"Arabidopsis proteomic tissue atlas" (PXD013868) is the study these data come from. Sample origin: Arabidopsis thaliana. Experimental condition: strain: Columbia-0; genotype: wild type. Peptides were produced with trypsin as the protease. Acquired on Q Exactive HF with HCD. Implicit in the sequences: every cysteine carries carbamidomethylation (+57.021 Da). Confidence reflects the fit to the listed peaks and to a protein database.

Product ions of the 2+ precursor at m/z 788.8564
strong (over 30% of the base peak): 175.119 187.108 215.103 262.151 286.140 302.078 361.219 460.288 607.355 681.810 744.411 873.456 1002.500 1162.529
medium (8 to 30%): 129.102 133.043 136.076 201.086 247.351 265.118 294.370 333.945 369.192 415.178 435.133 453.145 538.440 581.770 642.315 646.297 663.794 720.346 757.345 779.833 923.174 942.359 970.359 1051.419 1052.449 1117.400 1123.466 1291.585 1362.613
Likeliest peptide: DVAECEEHFVVSR
Assignment confidence: 0.99
Molecular formula: C66H101N19O24S
Calculated monoisotopic mass: 1575.6988 Da
Precursor error: -0.3 ppm
Bonds covered: 11 of 12
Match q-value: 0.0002
Precursor neutral mass: 1575.698 Da
Fragment ions:
175.119  y1
262.151  y2
361.219  y3
460.288  y4
607.355  y5
744.411  y6
873.456  y7
1002.500  y8
1162.529  y9
581.770  y9(2+)
1291.585  y10
646.297  y10(2+)
1362.613  y11
681.810  y11(2+)
215.103  b2
286.140  b3
415.178  b4
970.359  b8
187.108  a2
942.359  a8
201.086  internal AE
133.043  imm. C(cam)